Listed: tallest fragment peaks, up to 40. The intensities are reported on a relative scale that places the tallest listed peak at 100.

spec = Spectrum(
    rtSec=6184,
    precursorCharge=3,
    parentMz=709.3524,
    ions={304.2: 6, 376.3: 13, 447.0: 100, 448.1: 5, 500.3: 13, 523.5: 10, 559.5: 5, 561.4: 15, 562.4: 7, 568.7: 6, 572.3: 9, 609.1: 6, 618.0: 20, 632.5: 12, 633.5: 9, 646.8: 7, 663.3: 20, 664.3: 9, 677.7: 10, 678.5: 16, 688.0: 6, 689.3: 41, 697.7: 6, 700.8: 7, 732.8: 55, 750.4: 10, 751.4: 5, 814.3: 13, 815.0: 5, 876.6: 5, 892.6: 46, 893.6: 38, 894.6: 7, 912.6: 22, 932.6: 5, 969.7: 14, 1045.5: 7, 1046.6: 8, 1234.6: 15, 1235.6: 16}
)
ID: [Acetyl]-M[Oxidation]NPVYSPGSSGVPYANAK[TMT6plex] - 99%
Calculated monoisotopic mass: 2125.0353 Da
Precursor error: +0.0 ppm
Share of listed intensity explained: 63%
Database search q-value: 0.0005
Protein: Myelin-associated neurite-outgrowth inhibitor (FAM168B, A1KXE4)
Residues: 1-18
Protein's organism: Homo sapiens
Matched peaks:
376.3	y1
561.4	y3
632.5	y4
892.6	y6
447.0	y6++
689.3	y12++
732.8	y13++
814.3	y14++
304.2	b2
500.3	b4
663.3	b5
750.4	b6
1234.6	b12
618.0	b12++
562.4	y3 isotope
664.3	b5 isotope
751.4	b6 isotope

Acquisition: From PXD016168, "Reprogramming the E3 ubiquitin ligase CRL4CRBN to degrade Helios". Sample from Homo sapiens. Sample conditions: run type: fraction series; strain: Jurkat; material: cells; health: T-cell acute lymphoblastic leukemia cell line; time: 4 hours; tmt channels: vehicle (DMSO) x3, ALV1 1 µM, ALV2 1 µM; fraction: 24. Proteolysis was carried out with trypsin. Measured on Orbitrap Fusion Lumos (CID). Fragment tolerance: 0.5 m/z.